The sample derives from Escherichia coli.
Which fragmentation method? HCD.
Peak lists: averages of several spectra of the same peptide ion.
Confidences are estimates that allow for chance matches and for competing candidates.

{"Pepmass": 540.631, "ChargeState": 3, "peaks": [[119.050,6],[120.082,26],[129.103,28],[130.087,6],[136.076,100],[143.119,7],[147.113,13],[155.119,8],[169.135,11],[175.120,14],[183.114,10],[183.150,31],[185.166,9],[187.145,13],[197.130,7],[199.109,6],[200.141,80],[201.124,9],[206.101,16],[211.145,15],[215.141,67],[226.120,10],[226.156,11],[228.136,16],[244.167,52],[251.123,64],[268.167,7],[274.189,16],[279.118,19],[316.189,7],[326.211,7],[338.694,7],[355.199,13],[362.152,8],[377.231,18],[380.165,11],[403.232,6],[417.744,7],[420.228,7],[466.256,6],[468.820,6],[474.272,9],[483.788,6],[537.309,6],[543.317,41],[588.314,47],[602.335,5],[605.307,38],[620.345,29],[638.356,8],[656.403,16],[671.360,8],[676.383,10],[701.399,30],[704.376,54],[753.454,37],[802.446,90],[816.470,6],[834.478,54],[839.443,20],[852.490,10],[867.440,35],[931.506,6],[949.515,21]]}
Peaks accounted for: F immonium at 120.082 | y1-H2O at 129.103 | y1-NH3 at 130.087 | Y immonium at 136.076 | y1 at 147.113 | y2-H2O at 226.156 | y2 at 244.167 | PIG internal at 268.167 | y3-H2O at 355.199 | y7²⁺ at 377.231 | y5 at 543.317 | b5 at 605.307 | y6 at 656.403 | a6 at 676.383 | y12²⁺ at 701.399 | b6 at 704.376 | y7 at 753.454 | a7 at 839.443 | b7 at 867.440
Leading candidate: AFRTEVYPIGIEPK
Chance of being right: 99%
Molecular formula: C76H118N18O21 | Source protein: Trehalose-6-phosphate synthase (otsA, P31677) | Protein's organism: Escherichia coli